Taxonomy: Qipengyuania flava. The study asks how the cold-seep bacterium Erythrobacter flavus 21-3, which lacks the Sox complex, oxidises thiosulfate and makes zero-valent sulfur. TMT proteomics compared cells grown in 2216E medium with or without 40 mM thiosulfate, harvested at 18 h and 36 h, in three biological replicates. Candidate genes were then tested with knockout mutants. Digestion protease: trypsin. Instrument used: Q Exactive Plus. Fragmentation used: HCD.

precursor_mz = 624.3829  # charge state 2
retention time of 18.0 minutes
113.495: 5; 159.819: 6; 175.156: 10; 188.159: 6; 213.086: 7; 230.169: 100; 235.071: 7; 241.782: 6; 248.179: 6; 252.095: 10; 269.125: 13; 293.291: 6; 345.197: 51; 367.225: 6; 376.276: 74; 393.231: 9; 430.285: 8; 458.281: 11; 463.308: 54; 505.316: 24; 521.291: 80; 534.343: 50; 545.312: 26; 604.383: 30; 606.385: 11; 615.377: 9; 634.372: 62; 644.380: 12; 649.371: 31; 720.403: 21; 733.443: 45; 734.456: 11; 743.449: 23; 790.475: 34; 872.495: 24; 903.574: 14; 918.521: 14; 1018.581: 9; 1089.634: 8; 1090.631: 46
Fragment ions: y1 = 376.276, y2 = 505.316, y3 = 604.383, y5 = 790.475, y6 = 903.574, b1 = 345.197, b2 = 458.281, b3 = 545.312, b4 = 644.380, b5 = 743.449, b6 = 872.495, a2 = 430.285, precursor-H2O++ = 615.377, tag ion = 230.169
Sequences that fit:
1. (tmt)-DLSVVEK(tmt), probability 99%
Precursor mass error: -2.1 ppm
Explained intensity: 45%
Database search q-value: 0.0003
Stretches of unproven order: none
Looks chimeric with: (tmt)-YQIVGQTEADASK(tmt)/3 at m/z 623.34, with y2 = 463.308, b2 = 521.291, y3 = 534.343, b3 = 634.372, y4 = 649.371, y5 = 720.403, b4 = 733.443, b6 = 918.521